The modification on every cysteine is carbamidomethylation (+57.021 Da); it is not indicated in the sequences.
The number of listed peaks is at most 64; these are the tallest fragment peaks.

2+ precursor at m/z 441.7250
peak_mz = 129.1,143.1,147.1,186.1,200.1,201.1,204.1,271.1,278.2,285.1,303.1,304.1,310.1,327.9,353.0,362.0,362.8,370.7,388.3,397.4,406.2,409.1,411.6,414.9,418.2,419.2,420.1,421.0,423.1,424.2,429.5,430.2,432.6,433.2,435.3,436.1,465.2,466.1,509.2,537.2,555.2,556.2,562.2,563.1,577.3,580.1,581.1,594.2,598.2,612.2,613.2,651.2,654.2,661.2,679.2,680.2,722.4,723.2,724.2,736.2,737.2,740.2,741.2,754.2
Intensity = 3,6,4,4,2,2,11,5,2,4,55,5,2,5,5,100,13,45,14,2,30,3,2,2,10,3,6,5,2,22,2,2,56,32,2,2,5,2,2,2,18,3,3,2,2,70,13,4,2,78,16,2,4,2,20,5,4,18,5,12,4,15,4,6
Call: AAQGHDVGK (99%)
Elemental formula: C36H59N13O13
Calculated mass: 881.4355 Da
Error: -0.1 ppm
Intensity explained: 68%
Residues whose order the peaks leave open: none
Annotated peaks: 129.1 -> y1-H2O; 143.1 -> b2; 147.1 -> y1; 204.1 -> y2; 271.1 -> b3; 285.1 -> y3-H2O; 303.1 -> y3; 310.1 -> b4-H2O; 370.7 -> y7 2+; 406.2 -> y8 2+; 418.2 -> y4; 419.2 -> y4 13C; 432.6 -> prec-H2O 2+; 465.2 -> b5; 466.1 -> b5 13C; 537.2 -> y5-H2O; 555.2 -> y5; 556.2 -> y5 13C; 562.2 -> b6-H2O; 580.1 -> b6; 581.1 -> b6 13C; 594.2 -> y6-H2O; 612.2 -> y6; 613.2 -> y6 13C; 651.2 -> a7; 661.2 -> b7-H2O; 679.2 -> b7; 680.2 -> b7 13C; 723.2 -> y7-NH3; 724.2 -> y7-NH3 13C; 736.2 -> b8; 737.2 -> b8 13C; 740.2 -> y7; 741.2 -> y7 13C

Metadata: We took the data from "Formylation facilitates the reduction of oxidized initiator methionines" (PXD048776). Organism(s): Escherichia coli. Sample details: method: C18 nanoLC, Orbitrap Fusion Lumos, positive mode, DDA CID. Proteins were cut into peptides with trypsin. The experiment used CID for fragmentation. Low-resolution MS/MS; allow 0.5 m/z on fragment masses.